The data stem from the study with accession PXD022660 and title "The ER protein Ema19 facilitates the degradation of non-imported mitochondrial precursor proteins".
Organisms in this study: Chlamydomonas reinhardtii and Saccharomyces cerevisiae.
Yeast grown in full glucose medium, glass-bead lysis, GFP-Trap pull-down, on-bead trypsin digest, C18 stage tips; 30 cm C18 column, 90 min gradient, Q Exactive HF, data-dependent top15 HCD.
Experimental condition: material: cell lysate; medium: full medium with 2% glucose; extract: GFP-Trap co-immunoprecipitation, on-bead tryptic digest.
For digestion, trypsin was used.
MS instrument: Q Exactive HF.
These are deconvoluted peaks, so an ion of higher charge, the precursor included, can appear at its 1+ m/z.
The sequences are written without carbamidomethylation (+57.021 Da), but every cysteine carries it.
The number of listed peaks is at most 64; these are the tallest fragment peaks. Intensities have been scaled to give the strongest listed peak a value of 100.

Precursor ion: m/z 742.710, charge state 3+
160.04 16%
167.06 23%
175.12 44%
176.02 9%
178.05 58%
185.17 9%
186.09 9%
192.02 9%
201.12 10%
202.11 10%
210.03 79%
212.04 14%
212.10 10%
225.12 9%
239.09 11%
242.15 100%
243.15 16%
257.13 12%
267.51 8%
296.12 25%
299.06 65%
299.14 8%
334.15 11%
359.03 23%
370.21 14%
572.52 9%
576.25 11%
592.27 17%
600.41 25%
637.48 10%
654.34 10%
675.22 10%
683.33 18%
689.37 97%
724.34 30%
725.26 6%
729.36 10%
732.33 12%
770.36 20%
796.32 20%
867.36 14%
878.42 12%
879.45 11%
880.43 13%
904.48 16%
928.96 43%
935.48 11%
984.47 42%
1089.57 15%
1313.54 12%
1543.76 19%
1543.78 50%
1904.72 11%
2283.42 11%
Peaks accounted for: 904.48: y9 | 1089.57: y11 +AN | 1543.78: y16 | 880.43: y18²⁺ +SE | 928.96: y19²⁺ +P | 242.15: b2 +IQ | 370.21: b3 +Q | 683.33: b6 +PSE | 984.47: y20-NH3²⁺ | 225.12: b2-NH3
Leading candidate: IQQPSEPNSGVANTGANTANKK [0.90]
Mods: none
Intensity explained: 27%
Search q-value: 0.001
Organism: Saccharomyces cerevisiae
Measured neutral mass: 2225.108 Da
Residues whose order the peaks leave open: I1-Q2, S5-E6, P7-V11, A12-N13, T14-K22